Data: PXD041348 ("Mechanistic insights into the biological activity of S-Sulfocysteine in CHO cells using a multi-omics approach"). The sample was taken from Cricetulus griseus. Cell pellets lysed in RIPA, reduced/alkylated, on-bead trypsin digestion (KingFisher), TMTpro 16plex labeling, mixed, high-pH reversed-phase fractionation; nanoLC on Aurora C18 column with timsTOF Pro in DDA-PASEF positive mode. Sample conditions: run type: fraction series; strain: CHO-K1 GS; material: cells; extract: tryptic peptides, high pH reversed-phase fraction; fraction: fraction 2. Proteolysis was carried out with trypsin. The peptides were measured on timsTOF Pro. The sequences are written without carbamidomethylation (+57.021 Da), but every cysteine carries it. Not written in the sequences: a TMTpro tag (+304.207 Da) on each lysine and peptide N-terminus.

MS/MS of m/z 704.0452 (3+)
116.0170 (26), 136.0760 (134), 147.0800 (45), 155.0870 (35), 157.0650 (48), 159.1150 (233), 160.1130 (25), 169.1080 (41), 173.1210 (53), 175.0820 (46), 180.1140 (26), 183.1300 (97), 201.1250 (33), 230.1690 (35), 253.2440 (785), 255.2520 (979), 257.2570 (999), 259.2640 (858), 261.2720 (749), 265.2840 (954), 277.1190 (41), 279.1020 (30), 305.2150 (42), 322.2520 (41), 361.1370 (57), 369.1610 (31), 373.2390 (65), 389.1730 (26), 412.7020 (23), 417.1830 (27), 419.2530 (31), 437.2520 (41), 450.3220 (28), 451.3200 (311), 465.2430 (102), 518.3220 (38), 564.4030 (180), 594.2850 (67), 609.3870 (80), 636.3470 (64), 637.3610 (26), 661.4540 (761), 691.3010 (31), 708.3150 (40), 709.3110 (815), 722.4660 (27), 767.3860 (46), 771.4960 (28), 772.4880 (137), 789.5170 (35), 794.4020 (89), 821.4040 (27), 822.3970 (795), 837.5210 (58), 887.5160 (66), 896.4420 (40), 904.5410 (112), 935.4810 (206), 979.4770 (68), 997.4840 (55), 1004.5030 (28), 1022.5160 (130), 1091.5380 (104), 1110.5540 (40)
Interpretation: TTEMETIYDLGTK
Reliability: fairly high
Mods: only the fixed ones | Molecular formula: C80[13C]14H154N16[15N]4O31S | Bonds covered: 9 of 12 | Order taken from the database: T1-E3, G11-T12
Interpreted peaks: 451.3200 -> y_1 | 609.3870 -> y_3 | 722.4660 -> y_4 | 419.2530 -> y_5++ | 636.3470 -> b_3 | 767.3860 -> b_4 | 896.4420 -> b_5 | 997.4840 -> b_6 | 1110.5540 -> b_7 | 979.4770 -> b_6-H2O | 136.0760 -> imm. Y | 305.2150 -> cleaved tag